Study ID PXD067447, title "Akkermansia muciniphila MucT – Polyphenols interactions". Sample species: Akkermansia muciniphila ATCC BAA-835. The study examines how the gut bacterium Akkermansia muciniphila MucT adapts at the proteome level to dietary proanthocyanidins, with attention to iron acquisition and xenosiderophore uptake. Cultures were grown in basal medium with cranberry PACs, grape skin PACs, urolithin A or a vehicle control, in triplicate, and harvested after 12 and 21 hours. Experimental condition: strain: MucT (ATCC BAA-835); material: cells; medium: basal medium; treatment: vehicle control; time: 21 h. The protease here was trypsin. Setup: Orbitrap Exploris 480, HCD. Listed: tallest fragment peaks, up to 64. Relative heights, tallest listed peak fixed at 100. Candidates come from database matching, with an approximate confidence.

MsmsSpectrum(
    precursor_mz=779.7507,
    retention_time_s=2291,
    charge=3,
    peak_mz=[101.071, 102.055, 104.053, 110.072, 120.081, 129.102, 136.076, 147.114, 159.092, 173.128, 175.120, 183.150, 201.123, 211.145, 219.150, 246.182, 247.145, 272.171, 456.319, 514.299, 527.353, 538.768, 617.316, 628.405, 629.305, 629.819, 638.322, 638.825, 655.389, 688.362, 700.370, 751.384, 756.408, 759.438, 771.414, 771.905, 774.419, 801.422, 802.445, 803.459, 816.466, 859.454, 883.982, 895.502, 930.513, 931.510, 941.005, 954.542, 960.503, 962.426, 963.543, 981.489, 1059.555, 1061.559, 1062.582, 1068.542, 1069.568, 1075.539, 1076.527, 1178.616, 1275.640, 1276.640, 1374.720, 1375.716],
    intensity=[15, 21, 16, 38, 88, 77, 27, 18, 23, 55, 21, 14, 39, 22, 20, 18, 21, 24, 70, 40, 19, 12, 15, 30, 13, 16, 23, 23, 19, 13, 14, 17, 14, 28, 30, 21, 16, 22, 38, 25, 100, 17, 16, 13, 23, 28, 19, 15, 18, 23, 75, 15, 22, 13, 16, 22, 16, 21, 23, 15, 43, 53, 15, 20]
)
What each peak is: 101.07 (imm. Q) | 102.06 (imm. E) | 104.05 (imm. M) | 120.08 (imm. F) | 129.10 (y1-18) | 147.11 (y1) | 173.13 (a2) | 183.15 (internal-PI-28) | 201.12 (b2) | 211.15 (internal-PI) | 219.15 (internal-VF-28) | 246.18 (y2) | 247.15 (internal-VF) | 456.32 (y4) | 527.35 (y5) | 628.41 (y6) | 629.31 (b12-18(2+)) | 629.82 (b12-17(2+)) | 638.32 (b12(2+)) | 638.83 (b12(2+) iso1) | 655.39 (b7) | 759.44 (y7) | 802.45 (b8) | 816.47 (y8) | 930.51 (b9) | 931.51 (b9 iso1) | 963.54 (y9) | 981.49 (b19-17(2+)) | 1059.56 (b10) | 1062.58 (y10) | 1275.64 (b12) | 1276.64 (b12 iso1) | 1374.72 (b13) | 1375.72 (b13 iso1)
Candidates, best first:
* SLIGRGAFQETDVFGMTAPIVK	0.99
Modifications: none | Calculated mass: 2336.2199 Da | Precursor mass error: +4.5 ppm | Explained intensity: 65% | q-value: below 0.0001 | Observed mass: 2336.230 Da